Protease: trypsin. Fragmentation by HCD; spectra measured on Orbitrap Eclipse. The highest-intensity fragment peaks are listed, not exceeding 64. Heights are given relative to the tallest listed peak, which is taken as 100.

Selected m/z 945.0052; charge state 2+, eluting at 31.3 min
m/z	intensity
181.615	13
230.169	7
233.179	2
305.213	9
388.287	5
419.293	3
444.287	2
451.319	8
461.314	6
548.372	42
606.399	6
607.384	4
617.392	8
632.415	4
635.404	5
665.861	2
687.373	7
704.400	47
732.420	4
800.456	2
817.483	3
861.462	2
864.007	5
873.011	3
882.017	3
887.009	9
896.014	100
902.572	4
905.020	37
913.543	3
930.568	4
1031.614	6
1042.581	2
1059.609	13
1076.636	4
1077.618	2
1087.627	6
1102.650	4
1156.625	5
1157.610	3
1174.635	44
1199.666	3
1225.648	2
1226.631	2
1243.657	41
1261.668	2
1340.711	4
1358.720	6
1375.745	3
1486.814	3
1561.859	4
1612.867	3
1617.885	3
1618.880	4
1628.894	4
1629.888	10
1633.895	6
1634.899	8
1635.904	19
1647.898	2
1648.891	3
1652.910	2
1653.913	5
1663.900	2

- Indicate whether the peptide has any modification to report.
  Yes - a TMTpro tag on the N-terminus, phosphorylation on S9 and a TMTpro tag on K11.

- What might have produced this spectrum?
  1) [+304.2071]-RAGDLLEDS[+79.9663]PK[+304.2071], probability 99%

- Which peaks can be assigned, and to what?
  896.014 is precursor-98(2+); 704.400 is b4; 1174.635 is b8; 548.372 is y2; 1243.657 is b9-98; 1059.609 is b7; 305.213 is cleaved tag; 617.392 is y3-98; 451.319 is y1; 687.373 is b4-17; 1031.614 is a7; 461.314 is b1; 1087.627 is y7-98; 1156.625 is b8-18; 732.420 is y4-98; 930.568 is b6; 1340.711 is b10-98; 902.572 is a6; 1157.610 is b8-17; 913.543 is b6-17; 817.483 is b5; 665.861 is y10-98(2+); 1042.581 is b7-17; 800.456 is b5-17; 861.462 is y5-98

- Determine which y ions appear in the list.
  y1 and y2.